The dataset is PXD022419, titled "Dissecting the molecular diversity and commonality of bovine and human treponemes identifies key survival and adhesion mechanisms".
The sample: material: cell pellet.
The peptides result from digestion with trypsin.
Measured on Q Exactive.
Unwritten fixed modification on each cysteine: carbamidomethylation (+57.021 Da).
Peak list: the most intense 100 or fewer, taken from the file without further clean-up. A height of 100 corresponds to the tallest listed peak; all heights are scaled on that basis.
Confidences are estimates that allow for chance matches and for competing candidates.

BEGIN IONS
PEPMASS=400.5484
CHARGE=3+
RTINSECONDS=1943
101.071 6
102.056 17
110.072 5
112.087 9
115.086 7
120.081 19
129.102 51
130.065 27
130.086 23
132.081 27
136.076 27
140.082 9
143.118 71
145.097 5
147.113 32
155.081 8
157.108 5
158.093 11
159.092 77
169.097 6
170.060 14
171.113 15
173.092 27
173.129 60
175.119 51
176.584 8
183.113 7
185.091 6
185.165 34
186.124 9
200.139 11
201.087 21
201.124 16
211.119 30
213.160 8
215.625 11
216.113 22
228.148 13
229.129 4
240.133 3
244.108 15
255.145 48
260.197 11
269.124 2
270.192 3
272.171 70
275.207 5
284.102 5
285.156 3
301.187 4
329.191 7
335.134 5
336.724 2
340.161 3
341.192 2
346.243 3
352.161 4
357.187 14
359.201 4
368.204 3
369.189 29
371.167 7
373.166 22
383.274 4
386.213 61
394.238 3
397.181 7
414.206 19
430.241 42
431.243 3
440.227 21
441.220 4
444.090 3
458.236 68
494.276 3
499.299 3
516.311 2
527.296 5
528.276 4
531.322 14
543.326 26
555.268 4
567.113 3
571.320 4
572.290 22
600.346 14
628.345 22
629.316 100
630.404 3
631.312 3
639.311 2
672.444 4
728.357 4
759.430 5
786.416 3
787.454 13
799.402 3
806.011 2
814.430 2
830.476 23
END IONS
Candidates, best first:
#1 ARETIGWNPR (prob. 99%)
Calculated monoisotopic mass: 1198.6207 Da; Precursor error: +2.2 ppm; Share of listed intensity explained: 56%; Protein match: UDP-glucose 4-epimerase (galE, A0AAE6IVK3); Residues: 295-304; Measured neutral mass: 1198.623 Da; Residues the ladder does not order: A1-R2
Peak annotations: 102.056 -> immonium E, 112.087 -> immonium R-NH3, 143.118 -> int(IG-CO), 157.108 -> y1-H2O+, 158.093 -> y1-NH3+, 159.092 -> immonium W, 171.113 -> int(IG), 175.119 -> y1+, 211.119 -> b2-NH3+, 216.113 -> int(GW-CO), 228.148 -> b2+, 244.108 -> int(GW), 255.145 -> y2-NH3+, 272.171 -> y2+, 329.191 -> a3+, 340.161 -> b3-NH3+, 357.187 -> b3+, 368.204 -> y3-H2O+, 369.189 -> y3-NH3+, 386.213 -> y3+, 430.241 -> a4+, 431.243 -> a4+ isotope, 440.227 -> b4-H2O+, 458.236 -> b4+, 543.326 -> a5+, 555.268 -> y4-NH3+, 571.320 -> b5+, 572.290 -> y4+, 600.346 -> a6+, 628.345 -> b6+, 629.316 -> y5+, 814.430 -> b7+